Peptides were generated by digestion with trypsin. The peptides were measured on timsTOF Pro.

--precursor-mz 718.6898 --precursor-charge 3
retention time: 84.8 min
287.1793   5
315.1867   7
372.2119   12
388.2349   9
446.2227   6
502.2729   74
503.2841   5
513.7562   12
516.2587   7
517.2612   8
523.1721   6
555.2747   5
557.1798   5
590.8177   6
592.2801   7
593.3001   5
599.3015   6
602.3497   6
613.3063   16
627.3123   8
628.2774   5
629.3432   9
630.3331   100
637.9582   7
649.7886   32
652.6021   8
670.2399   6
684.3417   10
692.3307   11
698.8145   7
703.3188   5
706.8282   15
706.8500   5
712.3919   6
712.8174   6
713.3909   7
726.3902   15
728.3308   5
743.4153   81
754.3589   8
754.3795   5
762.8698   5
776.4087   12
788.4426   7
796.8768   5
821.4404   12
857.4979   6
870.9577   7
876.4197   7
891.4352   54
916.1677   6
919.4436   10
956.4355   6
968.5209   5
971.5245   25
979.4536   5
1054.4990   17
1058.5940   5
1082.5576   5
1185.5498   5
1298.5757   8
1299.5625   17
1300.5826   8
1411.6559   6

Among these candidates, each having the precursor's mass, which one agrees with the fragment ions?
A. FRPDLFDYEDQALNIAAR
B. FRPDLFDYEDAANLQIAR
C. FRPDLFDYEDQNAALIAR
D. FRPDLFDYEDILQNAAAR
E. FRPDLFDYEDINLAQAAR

D; FRPDLFDYEDILQNAAAR.

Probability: 99%
Annotation: y4 (388.2349); y5 (502.2729); y6 (630.3331); y7 (743.4153); y7^2+ (372.2119); y9 (971.5245); b4 (516.2587); b5 (629.3432); b6 (776.4087); b7 (891.4352); b7^2+ (446.2227); b8 (1054.4990); b9^2+ (592.2801); b10 (1298.5757); b10^2+ (649.7886); b11 (1411.6559); b12^2+ (762.8698); b15^2+ (919.4436); y6-NH3 (613.3063); y7-NH3 (726.3902); y10-H2O (1082.5576); b12-NH3^2+ (754.3589)